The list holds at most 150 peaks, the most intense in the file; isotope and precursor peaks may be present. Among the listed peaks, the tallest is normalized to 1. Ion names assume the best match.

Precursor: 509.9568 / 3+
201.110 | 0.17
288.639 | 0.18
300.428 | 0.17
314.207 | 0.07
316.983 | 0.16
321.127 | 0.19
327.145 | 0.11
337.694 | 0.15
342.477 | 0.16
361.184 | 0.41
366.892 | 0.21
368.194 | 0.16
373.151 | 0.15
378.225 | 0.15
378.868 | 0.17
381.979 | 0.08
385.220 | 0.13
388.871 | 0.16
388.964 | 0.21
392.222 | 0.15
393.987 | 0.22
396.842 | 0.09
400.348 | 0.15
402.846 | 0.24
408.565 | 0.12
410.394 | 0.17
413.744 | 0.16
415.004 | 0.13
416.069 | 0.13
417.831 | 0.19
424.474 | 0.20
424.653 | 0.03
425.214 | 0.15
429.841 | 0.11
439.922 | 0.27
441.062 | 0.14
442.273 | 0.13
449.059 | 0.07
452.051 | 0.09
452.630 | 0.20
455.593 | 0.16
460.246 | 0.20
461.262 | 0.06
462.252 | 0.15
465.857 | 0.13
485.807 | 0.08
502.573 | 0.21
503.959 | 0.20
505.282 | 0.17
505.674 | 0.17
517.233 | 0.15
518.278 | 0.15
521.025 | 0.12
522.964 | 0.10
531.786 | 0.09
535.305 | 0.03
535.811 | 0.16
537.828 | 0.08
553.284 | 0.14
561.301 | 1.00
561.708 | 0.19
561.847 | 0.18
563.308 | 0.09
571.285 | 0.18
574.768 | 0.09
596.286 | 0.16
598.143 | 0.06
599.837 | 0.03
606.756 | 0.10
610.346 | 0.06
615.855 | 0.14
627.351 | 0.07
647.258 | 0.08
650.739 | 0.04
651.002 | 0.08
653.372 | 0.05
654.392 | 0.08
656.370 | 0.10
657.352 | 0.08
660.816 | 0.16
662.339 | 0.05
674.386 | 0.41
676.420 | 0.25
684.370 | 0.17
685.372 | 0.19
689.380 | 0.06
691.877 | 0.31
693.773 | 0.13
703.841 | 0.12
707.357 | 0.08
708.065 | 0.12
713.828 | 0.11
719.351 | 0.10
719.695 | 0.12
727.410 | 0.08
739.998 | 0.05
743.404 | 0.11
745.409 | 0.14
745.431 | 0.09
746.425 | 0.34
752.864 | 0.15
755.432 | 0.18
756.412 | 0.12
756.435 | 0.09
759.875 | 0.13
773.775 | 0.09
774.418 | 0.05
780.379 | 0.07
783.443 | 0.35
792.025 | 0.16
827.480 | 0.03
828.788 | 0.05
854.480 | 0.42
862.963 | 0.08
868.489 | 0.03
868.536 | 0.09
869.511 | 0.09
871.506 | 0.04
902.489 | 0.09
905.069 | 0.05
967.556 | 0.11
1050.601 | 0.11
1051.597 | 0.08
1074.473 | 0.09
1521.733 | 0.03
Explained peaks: 361.184 = y_3, 460.246 = y_4, 561.301 = y_5, 674.386 = y_6, 337.694 = y_6++, 745.431 = y_7, 385.220 = b_3, 627.351 = b_5, 684.370 = b_6, 783.443 = b_7, 392.222 = b_7++, 854.480 = b_8, 967.556 = b_9, 656.370 = y_6-H2O, 657.352 = y_6-NH3, 727.410 = y_7-H2O, 827.480 = y_8-NH3, 413.744 = y_8-H2O++, 563.308 = y_11-H2O++, 368.194 = b_3-NH3, 1050.601 = b_10-H2O, 503.959 = precursor-H2O+++, 314.207 = int. LTV, 1051.597 = b_10-H2O isotope
Hits:
1) LDRIEGVALTVEGR, 99%
Modifications: none; Calculated mass: 1526.8417 Da; Mass error: +4.5 ppm; Intensity explained: 27%; Bonds covered: 8 of 13; Taxon: Caulobacter vibrioides; Observed mass: 1526.849 Da; Order not shown by the fragments: L1-R3, I4-E5, E12-R14

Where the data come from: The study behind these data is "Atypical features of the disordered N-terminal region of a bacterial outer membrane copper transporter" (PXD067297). The sample analysed here came from Caulobacter vibrioides NA1000. Sample details: strain: NA1000; medium: PYE. Proteolysis was carried out with trypsin. Recorded on timsTOF Pro.